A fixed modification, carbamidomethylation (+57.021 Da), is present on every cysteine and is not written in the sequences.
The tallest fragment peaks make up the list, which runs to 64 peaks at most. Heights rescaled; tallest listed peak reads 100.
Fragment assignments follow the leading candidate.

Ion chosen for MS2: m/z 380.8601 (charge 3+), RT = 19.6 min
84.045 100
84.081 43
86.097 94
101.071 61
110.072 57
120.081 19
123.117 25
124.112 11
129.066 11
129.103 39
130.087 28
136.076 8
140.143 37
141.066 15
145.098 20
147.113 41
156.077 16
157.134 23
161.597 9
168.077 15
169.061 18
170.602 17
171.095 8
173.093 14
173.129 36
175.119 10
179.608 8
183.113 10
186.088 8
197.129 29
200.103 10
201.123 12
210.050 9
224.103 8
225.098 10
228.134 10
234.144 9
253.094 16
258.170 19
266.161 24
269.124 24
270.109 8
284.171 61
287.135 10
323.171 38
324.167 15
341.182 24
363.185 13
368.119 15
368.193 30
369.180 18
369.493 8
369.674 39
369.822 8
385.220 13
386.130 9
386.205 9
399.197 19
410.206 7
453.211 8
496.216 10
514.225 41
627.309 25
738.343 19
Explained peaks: {"147.113": "y1", "284.171": "y2", "399.197": "y3", "200.103": "y3^2", "514.225": "y4", "627.309": "y5", "186.088": "b2", "287.135": "b3", "386.205": "b4", "129.103": "y1-18", "130.087": "y1-17", "266.161": "y2-18", "496.216": "y4-18", "738.343": "y6-17", "369.674": "y6-17^2", "168.077": "b2-18", "169.061": "b2-17", "269.124": "b3-18", "270.109": "b3-17", "368.193": "b4-18", "369.180": "b4-17", "101.071": "a1", "173.129": "int. TV-28", "183.113": "int. TV-18", "201.123": "int. TV", "225.098": "int. DH-28", "228.134": "int. VQ", "253.094": "int. DH", "368.119": "int. DDH", "84.045": "Q-17 immonium", "84.081": "K-17 immonium", "86.097": "L/I immonium", "110.072": "H immonium"}
Peptide call: QGTVQLDDHK [99%]
PTMs: none
Formula: C47H77N15O18
Precursor mass error: +1.2 ppm
Intensity explained: 67%
Cleavages seen: 8 of 9
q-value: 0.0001
Protein: Vitellogenin-1 (vit-1, P55155)
Position in protein: 1591-1600
Taxon: Caenorhabditis elegans
Order not fixed by the main ion series: Q1-G2

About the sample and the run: Organisms in this study: Caenorhabditis elegans and Homo sapiens. The protease used was trypsin. Run on Q Exactive HF, fragmented with HCD.